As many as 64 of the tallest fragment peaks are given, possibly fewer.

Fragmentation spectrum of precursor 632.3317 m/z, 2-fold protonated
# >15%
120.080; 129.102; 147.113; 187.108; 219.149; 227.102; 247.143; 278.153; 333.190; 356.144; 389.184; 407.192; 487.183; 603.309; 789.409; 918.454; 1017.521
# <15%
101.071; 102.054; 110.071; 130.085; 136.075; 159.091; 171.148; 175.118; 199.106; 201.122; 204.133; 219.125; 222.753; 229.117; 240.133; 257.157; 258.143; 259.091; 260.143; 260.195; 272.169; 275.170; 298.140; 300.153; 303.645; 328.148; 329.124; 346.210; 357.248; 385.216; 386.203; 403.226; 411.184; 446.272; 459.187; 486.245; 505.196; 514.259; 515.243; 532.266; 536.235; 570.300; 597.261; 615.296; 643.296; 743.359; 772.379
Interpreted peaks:
147.113,y1
275.170,y2
403.226,y3
532.266,y4
603.309,y5
789.409,y6
918.454,y7
1017.521,y8
247.143,b2
346.210,b3
129.102,y1-18
130.085,y1-17
258.143,y2-17
385.216,y3-18
386.203,y3-17
514.259,y4-18
515.243,y4-17
772.379,y6-17
486.245,b8-18(2+)
219.149,a2
201.122,VE-28 internal
229.117,VE internal
101.071,Imm-Q
102.054,Imm-E
120.080,Imm-F
Peptide matches: {"FVVEK(+58.01)AEQQK": "medium"}
Precursor neutral mass: 1262.649 Da

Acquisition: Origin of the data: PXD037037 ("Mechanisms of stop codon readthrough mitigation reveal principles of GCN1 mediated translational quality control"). Species in the dataset: Caenorhabditis elegans and Homo sapiens. Digestion enzyme: trypsin. Precursors were fragmented using HCD; instrument: Q Exactive HF.